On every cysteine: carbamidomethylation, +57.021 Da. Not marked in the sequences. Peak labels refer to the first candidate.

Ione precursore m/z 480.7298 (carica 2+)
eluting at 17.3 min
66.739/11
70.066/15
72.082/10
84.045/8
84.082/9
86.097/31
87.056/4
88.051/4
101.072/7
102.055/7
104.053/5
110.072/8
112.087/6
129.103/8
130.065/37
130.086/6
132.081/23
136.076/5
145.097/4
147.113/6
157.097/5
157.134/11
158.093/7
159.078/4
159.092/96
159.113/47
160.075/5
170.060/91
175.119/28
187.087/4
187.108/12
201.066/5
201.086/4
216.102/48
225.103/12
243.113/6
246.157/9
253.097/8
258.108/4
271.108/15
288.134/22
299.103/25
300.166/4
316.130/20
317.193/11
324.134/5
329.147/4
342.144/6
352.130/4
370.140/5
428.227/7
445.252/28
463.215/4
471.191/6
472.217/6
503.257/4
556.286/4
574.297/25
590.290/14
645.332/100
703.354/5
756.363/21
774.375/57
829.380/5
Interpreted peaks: 84.045 is immonium E-H2O, 101.072 is immonium Q, 102.055 is immonium E, 112.087 is immonium R-NH3, 158.093 is y1-NH3, 159.092 is immonium W, 175.119 is y1, 201.086 is int EA, 246.157 is y2, 258.108 is int EQ, 288.134 is a2, 300.166 is y3-NH3, 316.130 is b2, 317.193 is y3, 329.147 is int AEQ, 428.227 is y4-NH3, 445.252 is y4, 472.217 is prec-NH3++, 556.286 is y5-H2O, 574.297 is y5, 645.332 is y6, 756.363 is y7-H2O, 774.375 is y7
Proposed sequence: WEAEQAAR - secure
Mods: none
Precursor error: -1.1 ppm
Explained intensity: 47%
Bonds covered: 7 of 7
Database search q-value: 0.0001
Neutral mass: 959.445 Da
Residues the ladder does not order: none

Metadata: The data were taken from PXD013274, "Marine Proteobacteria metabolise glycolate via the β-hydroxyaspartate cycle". Derived from Paracoccus denitrificans PD1222. The sample: strain: PD1222; material: cells; time: mid-exponential phase; extract: SDS lysate, tryptic peptides (SP3). The peptides come from proteins digested with trypsin. Instrument: Q Exactive.